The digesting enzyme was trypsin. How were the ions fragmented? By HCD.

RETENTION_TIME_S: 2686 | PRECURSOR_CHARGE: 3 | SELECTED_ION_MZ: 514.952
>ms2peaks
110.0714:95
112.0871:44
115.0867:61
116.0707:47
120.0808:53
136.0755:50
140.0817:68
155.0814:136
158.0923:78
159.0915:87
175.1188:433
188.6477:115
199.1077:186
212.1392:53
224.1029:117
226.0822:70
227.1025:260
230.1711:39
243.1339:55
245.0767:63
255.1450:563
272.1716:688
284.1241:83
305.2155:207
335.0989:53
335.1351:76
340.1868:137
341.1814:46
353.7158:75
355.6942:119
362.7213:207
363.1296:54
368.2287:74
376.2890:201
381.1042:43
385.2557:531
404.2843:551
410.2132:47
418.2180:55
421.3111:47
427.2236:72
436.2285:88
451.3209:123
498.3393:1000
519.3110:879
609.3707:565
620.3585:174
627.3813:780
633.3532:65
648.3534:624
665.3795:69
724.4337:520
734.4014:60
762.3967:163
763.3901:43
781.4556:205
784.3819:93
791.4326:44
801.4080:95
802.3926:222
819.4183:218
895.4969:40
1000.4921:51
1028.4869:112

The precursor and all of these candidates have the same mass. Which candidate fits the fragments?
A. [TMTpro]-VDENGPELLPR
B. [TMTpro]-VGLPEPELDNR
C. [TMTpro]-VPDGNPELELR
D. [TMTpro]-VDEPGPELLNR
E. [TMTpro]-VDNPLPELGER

Option A. Matches (b and y ions) = 14 for A, 2 for B, 2 for C, 5 for D and 4 for E.

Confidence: very high, 99%
Ions assigned: 175.1188 is y_1, 272.1716 is y_2, 385.2557 is y_3, 498.3393 is y_4, 627.3813 is y_5, 724.4337 is y_6, 362.7213 is y_6++, 781.4556 is y_7, 895.4969 is y_8, 404.2843 is b_1, 519.3110 is b_2, 648.3534 is b_3, 762.3967 is b_4, 819.4183 is b_5, 158.0923 is y_1-NH3, 255.1450 is y_2-NH3, 368.2287 is y_3-NH3, 609.3707 is y_5-H2O, 353.7158 is y_6-H2O++, 801.4080 is b_5-H2O, 802.3926 is b_5-NH3, 1028.4869 is b_7-NH3, 376.2890 is a_1, 620.3585 is a_3, 734.4014 is a_4, 155.0814 is internal GP, 199.1077 is internal PE-CO, 227.1025 is internal PE, 243.1339 is internal EL, 245.0767 is internal DE, 284.1241 is internal GPE, 340.1868 is internal PEL, 112.0871 is immonium R-NH3, 305.2155 is intact tag